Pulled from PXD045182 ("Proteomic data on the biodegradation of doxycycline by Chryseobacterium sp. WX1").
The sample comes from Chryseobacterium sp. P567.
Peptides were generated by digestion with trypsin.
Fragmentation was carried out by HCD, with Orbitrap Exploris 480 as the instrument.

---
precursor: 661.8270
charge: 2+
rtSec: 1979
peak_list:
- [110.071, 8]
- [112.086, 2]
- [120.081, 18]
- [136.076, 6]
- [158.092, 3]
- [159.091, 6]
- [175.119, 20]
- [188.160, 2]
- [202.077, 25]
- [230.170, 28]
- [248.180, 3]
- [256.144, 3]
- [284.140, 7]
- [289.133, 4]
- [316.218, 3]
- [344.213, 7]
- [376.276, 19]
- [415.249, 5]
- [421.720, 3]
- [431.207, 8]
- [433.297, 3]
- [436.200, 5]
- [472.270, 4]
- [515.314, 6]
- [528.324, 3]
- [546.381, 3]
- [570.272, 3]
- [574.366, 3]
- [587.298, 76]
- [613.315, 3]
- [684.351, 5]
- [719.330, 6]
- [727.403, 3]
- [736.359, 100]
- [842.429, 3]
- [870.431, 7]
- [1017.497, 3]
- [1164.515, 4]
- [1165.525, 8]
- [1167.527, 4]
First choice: [+229.1629]-NAGDPWFMR
Assignment confidence: 99%
Elemental formula: C57[13C]4H88N15[15N]O15S | Calculated monoisotopic mass: 1321.6440 Da | Precursor mass error: -3.5 ppm | Intensity explained: 76% | Backbone bonds with an ion: 8 of 8 | Source protein: Cyclase family protein (EU348_04620, A0A411DJM9) | Observed mass: 1321.639 Da | Specificity: one end was not made by the enzyme | Residues the ladder does not order: none
Fragment assignments:
ion	m/z
immonium R-NH3	112.086
immonium F	120.081
y1-NH3	158.092
immonium W	159.091
y1	175.119
tag ion	230.170
int. PW-CO	256.144
int. PW	284.140
y2-NH3	289.133
a1	316.218
b1	344.213
b2	415.249
int. PWF	431.207
y3-NH3	436.200
b3	472.270
b4-NH3	570.272
b4	587.298
b5	684.351
y5-NH3	719.330
y5	736.359
a6	842.429
b6	870.431
b7	1017.497